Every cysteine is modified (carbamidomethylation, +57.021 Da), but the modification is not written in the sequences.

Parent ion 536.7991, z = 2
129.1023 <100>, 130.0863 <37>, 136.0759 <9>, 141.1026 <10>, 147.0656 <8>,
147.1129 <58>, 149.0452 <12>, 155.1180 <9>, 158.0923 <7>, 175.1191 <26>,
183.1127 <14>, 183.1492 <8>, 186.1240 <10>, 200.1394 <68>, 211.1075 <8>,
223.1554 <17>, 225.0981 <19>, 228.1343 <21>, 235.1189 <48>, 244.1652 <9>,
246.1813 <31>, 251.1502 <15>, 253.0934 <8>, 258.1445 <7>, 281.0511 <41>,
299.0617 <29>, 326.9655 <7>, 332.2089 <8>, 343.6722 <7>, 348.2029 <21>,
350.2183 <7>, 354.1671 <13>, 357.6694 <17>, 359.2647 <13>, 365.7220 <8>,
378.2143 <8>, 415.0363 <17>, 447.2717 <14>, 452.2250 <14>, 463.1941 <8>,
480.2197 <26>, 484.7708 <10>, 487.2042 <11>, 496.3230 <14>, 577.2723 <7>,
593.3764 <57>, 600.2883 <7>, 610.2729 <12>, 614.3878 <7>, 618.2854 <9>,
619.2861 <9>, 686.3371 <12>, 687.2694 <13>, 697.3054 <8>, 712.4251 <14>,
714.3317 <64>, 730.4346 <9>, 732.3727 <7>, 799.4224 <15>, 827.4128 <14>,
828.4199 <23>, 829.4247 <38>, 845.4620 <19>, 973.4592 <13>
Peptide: NLDHPHIVK - fairly high, 90%
Modifications: none
Calculated mass: 1071.5825 Da
Share of listed intensity explained: 65%
Bond coverage: 7 of 8
Neutral mass: 1071.584 Da
Order not fixed by the main ion series: N1-L2
Identified fragments: 129.1023 y1-H2O, 130.0863 y1-NH3, 147.1129 y1, 200.1394 a2, 211.1075 b2-NH3, 223.1554 int(HI-CO), 225.0981 int(DH-CO), 228.1343 b2, 235.1189 int(HP), 246.1813 y2, 251.1502 int(HI), 253.0934 int(DH), 348.2029 int(PHI), 350.2183 int(HIV), 357.6694 b6^2, 359.2647 y3, 365.7220 y6^2, 447.2717 int(PHIV), 452.2250 a4, 463.1941 b4-NH3, 480.2197 b4, 487.2042 int(DHPH), 496.3230 y4, 577.2723 b5, 593.3764 y5, 686.3371 a6, 697.3054 b6-NH3, 714.3317 b6, 730.4346 y6, 799.4224 a7, 827.4128 b7, 845.4620 y7

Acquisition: Origin (species): Homo sapiens. Proteins were cut into peptides with trypsin. Fragmented using HCD.